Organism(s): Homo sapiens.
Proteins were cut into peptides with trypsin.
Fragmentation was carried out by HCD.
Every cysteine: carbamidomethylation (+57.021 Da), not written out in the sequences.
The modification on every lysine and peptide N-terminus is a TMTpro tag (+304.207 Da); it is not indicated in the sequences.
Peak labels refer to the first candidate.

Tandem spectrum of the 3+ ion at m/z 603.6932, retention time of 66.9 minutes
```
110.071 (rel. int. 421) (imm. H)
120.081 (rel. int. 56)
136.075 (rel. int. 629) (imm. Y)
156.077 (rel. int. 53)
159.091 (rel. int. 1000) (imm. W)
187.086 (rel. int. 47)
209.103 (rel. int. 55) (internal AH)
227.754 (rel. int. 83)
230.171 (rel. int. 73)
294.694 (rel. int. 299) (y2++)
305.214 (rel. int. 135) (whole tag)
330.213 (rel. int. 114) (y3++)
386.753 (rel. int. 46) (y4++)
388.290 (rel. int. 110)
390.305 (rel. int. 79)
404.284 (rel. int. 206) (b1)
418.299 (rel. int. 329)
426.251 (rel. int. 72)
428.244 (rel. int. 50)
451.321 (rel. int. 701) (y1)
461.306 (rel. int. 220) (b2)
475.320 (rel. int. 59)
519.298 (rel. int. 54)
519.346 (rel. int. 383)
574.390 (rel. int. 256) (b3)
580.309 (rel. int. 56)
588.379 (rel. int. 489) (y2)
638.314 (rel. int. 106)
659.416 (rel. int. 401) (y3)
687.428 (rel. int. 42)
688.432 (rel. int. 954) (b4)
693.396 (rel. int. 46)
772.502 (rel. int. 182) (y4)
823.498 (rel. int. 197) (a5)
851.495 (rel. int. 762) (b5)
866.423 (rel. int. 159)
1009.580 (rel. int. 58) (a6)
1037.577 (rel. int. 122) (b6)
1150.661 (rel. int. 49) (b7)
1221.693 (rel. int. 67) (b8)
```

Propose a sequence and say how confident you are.
VGINYWLAHK, almost certain

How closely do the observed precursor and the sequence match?
The deviation from the calculated m/z of 603.6937 is -0.9 ppm.

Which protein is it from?
Alpha-lactalbumin (LALBA, P00711, Bos taurus), residues 118 to 127.